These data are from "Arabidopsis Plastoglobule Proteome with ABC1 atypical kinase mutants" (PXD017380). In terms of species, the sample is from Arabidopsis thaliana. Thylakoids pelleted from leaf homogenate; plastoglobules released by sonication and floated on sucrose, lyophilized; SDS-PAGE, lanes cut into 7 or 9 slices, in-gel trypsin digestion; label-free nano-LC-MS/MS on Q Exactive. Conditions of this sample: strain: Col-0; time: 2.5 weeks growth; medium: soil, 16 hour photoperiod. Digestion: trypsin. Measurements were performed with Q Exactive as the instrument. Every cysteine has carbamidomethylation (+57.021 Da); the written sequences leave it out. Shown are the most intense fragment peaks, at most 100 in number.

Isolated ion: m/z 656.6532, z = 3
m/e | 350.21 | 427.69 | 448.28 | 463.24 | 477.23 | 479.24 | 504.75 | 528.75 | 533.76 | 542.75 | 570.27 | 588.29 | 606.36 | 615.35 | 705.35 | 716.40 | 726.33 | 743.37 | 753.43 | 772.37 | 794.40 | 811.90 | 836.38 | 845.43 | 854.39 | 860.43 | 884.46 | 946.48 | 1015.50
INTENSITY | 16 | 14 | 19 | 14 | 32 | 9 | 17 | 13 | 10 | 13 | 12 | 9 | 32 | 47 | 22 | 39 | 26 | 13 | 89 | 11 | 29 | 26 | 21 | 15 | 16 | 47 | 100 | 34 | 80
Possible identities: {"M[Oxidation]TPHDKQVMMFSATLSK": "confident, 99%"}
Mods: oxidation on M1
Explained intensity: 64%
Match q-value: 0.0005
Measured neutral mass: 1966.938 Da
What each peak is: 448.28 -> y4; 606.36 -> y6; 753.43 -> y7; 884.46 -> y8; 1015.50 -> y9; 743.37 -> y13(2+); 811.90 -> y14(2+); 860.43 -> y15(2+); 726.33 -> b6; 854.39 -> b7; 427.69 -> b7(2+); 477.23 -> b8(2+); 542.75 -> b9(2+); 836.38 -> b7-H2O